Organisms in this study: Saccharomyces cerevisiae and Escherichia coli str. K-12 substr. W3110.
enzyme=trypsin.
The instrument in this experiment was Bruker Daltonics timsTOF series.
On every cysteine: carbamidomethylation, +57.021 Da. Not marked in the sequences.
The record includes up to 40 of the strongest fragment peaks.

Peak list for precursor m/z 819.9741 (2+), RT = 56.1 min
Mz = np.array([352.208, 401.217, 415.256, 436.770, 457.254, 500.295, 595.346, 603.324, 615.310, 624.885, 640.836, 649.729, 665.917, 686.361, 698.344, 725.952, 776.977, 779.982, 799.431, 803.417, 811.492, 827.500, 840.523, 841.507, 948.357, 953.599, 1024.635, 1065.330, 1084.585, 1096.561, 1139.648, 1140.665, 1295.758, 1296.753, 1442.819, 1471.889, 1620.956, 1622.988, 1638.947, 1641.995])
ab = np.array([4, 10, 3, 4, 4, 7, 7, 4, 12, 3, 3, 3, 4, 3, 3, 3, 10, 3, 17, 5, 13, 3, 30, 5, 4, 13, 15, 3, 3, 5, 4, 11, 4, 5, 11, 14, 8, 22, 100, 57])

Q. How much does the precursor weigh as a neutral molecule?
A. The calculation (m/z − 1.00728) × 2 returns 1637.934 Da.

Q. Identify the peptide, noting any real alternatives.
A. PVFGVDALPEALALVK
Reliability: confident, 99%

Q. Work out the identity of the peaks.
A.
- precursor, 1638.947
- y8, 840.523
- b8, 799.431
- y10, 1024.635
- y9, 953.599
- b6, 615.310
- y14, 1442.819
- b4, 401.217
- internal PEALAL, 595.346
- b11, 1096.561
- y13+i, 1296.753
- y13, 1295.758

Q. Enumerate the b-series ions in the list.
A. b4, b6, b8 and b11.

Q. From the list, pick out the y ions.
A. y8, y9, y10, y13 and y14.